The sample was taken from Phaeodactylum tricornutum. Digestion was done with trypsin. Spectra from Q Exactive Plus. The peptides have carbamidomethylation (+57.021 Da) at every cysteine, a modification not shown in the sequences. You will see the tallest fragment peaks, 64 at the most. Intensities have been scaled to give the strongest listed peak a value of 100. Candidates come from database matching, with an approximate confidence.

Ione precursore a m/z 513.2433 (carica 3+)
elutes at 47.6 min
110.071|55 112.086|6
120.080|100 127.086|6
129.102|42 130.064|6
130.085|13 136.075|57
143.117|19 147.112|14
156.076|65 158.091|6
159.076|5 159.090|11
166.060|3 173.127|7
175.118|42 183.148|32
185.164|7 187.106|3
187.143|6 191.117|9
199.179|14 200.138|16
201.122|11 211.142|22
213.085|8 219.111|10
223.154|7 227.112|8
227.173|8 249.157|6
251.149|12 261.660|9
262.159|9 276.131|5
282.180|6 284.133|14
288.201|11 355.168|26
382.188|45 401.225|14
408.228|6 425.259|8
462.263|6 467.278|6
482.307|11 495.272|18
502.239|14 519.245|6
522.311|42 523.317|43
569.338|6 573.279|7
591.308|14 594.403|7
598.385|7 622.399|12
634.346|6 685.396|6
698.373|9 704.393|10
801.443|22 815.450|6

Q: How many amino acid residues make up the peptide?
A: Residues: 14.

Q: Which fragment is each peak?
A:
156.076 y1
227.112 y2
284.133 y3
355.168 y4
502.239 y5
573.279 y6
382.188 b3
495.272 b4
467.278 a4
276.131 int(FAG)
110.071 imm(H)
120.080 imm(F)

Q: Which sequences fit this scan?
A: MLHIPDEEAFAGAH [firm]

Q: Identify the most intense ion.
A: The peak at m/z 120.080 is imm(F): the immonium ion of phenylalanine.

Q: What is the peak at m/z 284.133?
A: Identity of m/z 284.133: y3 - the last 3 residues (GAH), charge 1+.

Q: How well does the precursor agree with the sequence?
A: Against the calculated m/z of 513.2416, the error is +3.2 ppm.

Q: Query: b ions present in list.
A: b3 and b4.